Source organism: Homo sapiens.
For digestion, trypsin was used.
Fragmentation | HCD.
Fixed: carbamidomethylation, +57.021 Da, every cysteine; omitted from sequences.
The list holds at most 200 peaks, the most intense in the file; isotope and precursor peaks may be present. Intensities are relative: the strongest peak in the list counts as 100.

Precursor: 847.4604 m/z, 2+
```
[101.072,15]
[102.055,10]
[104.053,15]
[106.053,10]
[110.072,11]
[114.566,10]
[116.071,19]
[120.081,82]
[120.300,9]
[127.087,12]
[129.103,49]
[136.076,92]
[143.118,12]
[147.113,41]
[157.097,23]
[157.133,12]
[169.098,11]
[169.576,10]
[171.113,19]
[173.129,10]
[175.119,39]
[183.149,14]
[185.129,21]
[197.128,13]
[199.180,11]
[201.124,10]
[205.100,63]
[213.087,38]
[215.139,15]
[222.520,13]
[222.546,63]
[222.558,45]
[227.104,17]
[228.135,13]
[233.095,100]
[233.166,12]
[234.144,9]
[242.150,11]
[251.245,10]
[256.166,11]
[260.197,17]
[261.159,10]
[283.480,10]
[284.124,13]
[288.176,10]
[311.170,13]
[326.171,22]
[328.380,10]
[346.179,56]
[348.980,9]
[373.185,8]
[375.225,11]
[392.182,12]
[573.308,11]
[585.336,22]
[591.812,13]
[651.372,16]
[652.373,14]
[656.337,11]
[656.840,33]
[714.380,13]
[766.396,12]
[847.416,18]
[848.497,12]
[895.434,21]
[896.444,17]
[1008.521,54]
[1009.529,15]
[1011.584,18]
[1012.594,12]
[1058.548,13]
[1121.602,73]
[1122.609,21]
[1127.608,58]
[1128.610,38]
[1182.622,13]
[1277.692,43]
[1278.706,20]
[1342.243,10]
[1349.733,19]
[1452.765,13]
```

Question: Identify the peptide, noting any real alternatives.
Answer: TMLAGVILEDYLDIK (very high, 99%)

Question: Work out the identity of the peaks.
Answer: 102.055 E immonium, 104.053 M immonium, 129.103 y1-H2O, 136.076 Y immonium, 147.113 y1, 205.100 a2, 228.135 internal AGV, 233.095 b2, 242.150 internal LAG, 260.197 y2, 346.179 b3, 375.225 y3, 392.182 internal DYL, 573.308 b6, 651.372 y5, 652.373 y5 iso1, 766.396 y6, 895.434 y7, 896.444 y7 iso1, 1008.521 y8, 1009.529 y8 iso1, 1121.602 y9, 1122.609 y9 iso1, 1277.692 y11, 1278.706 y11 iso1
Likely interfering peptide: AALLAELALLEPEALR/2 at m/z 847.00, with 175.119 y1, 256.166 b3, 585.336 y5, 714.380 y6, 1011.584 y9